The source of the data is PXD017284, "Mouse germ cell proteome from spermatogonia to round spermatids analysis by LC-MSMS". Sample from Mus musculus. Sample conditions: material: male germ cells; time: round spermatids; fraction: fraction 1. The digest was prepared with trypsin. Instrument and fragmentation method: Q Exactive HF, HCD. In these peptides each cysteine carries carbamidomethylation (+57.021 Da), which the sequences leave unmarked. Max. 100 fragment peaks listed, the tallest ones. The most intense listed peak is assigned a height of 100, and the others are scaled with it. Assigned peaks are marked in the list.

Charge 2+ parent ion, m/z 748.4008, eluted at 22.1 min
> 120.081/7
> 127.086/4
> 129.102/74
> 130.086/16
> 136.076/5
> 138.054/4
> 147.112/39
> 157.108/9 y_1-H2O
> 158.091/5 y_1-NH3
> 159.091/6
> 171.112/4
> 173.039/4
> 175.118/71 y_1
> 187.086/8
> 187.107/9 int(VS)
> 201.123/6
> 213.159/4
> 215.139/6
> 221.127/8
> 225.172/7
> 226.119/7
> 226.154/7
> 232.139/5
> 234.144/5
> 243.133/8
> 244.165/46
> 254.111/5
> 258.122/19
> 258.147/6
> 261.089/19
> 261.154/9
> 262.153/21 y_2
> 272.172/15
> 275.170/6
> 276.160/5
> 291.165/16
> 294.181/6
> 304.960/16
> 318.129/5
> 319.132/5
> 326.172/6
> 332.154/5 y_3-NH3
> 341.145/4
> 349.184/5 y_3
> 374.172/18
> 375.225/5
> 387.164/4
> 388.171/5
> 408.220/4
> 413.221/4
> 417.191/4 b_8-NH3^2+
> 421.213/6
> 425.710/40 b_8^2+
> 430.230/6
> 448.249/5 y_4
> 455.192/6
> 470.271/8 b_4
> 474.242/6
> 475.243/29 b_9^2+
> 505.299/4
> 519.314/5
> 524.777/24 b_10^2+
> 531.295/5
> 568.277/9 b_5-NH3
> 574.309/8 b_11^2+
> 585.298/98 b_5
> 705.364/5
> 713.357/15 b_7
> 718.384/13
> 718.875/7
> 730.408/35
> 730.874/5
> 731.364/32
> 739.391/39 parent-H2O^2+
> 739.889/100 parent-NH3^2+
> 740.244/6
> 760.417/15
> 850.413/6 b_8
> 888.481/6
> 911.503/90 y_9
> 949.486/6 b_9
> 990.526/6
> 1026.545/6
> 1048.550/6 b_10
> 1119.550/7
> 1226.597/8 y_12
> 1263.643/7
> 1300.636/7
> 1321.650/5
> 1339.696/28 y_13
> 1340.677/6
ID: RLAEDGAHVVVSSR 99%
Calculated monoisotopic mass: 1494.7903 Da; Precursor error: -2.2 ppm; Explained intensity: 49%; Bonds covered: 11 of 13; Protein: Dehydrogenase/reductase SDR family member 4 (Dhrs4, Q99LB2); Position in protein: 52-65; Organism: Mus musculus; Precursor neutral mass: 1494.787 Da